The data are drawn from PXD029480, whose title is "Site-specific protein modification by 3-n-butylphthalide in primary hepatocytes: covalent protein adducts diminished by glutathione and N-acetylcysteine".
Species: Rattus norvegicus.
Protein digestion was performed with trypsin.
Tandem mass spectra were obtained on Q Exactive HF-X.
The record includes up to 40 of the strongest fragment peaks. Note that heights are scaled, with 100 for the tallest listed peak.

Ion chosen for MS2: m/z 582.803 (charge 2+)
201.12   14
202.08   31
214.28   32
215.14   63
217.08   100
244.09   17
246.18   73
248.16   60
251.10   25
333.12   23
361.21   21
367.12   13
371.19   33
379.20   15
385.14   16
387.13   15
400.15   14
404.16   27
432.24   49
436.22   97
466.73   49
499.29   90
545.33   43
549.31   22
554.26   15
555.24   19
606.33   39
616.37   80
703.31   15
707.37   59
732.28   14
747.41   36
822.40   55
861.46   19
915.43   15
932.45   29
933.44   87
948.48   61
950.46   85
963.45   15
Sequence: TIQDTGIGMTK (secure, 99%)
Formula: C48H85N13O18S; Theoretical neutral mass: 1163.5856 Da; Specificity: one end was not made by the enzyme
Interpreted peaks:
ion	m/z
b2+	215.14
int DT	217.08
int QD	244.09
y2+	248.16
y3+	379.20
y4+	436.22
y9-H2O++	466.73
y5+	549.31
y6+	606.33
y7+	707.37
y8+	822.40
y9-H2O+	932.45
y9-NH3+	933.44
y9+	950.46